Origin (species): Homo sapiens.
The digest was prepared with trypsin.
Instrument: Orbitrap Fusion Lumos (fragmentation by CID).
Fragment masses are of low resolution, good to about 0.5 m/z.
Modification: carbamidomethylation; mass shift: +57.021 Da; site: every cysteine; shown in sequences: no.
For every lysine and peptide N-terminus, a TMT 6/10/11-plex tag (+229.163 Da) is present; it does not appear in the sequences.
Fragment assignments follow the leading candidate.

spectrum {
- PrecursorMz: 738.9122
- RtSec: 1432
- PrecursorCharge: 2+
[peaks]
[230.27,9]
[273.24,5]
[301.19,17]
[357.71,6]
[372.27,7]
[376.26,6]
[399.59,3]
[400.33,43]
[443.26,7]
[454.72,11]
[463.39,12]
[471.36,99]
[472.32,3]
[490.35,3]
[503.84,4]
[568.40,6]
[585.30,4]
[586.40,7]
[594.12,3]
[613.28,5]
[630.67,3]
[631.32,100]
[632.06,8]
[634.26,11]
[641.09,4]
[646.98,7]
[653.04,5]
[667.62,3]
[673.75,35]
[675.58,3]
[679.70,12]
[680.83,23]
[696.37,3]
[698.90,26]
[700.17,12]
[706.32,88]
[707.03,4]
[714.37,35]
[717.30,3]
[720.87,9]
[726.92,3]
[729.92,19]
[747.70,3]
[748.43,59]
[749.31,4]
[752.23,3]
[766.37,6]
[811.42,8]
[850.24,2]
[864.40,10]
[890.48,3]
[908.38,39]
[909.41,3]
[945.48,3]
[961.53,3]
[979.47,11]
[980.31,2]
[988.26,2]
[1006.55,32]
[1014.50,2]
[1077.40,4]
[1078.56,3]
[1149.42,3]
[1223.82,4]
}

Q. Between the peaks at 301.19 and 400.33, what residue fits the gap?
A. The spacing of 99.14 matches valine (V), whose residue mass is 99.07.

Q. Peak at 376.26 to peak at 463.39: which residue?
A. Taking the difference yields 87.13, in agreement with serine (S), residue mass 87.03.

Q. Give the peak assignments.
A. y1 +K at 376.26, y2 +S at 463.39, y4 +PA at 631.32, y7 +PPT(+79.97) at 1006.55, y7^2 at 503.84, b1 +A at 301.19, b2 +V at 400.33, b3 +A at 471.36, b4 +P at 568.40, b8 at 1014.50, y5-98 at 714.37, y5-98^2 at 357.71, y6-98 at 811.42, y8-98 at 979.47, y8-98^2 at 490.35, b6-98 at 748.43, a1 at 273.24, a2 at 372.27, a3 at 443.26, parent-18^2 at 729.92, b3 isotope at 472.32, b6-98 isotope at 749.31, y8-98 isotope at 980.31

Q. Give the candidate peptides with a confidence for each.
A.
1) AVAPPT(+79.97)PASK 0.99